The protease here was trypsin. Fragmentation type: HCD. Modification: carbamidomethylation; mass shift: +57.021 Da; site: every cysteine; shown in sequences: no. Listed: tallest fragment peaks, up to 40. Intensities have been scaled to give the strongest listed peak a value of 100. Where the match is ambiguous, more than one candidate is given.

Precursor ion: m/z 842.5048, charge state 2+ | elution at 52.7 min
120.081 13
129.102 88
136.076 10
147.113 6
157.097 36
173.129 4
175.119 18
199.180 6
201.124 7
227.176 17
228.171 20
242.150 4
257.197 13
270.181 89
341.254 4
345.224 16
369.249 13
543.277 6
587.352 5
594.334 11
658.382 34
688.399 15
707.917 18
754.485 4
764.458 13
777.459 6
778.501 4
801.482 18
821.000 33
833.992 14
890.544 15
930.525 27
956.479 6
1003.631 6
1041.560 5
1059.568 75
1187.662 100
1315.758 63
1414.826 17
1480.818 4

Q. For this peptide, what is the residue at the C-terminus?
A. Arginine, i.e. R.

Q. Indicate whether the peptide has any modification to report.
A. Yes. To report: carbamylation on the N-terminus.

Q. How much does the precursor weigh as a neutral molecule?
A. 1682.995 Da, obtained as 2 × (m/z − 1.00728).

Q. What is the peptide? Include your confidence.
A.
1. [+43.0058]-ILVKKEELTLEGIR (0.99)

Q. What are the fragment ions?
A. y1 175.119, y3 345.224, y5 587.352, y6 688.399, y7 801.482, y8 930.525, y9 1059.568, y10 1187.662, y10++ 594.334, y11 1315.758, y11++ 658.382, y12 1414.826, y12++ 707.917, y13++ 764.458, b1 157.097, b2 270.181, b3 369.249, b6 754.485, y9-H2O 1041.560, a1 129.102, a3 341.254, prec-NH3++ 833.992, int(VK) 228.171, int(KK) 257.197

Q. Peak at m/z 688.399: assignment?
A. Peak at m/z 688.399, assigned y6: the last 6 residues (TLEGIR), charge 1+.

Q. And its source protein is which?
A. Eukaryotic initiation factor 4A-I (EIF4A1, P60842), residues 234 to 247.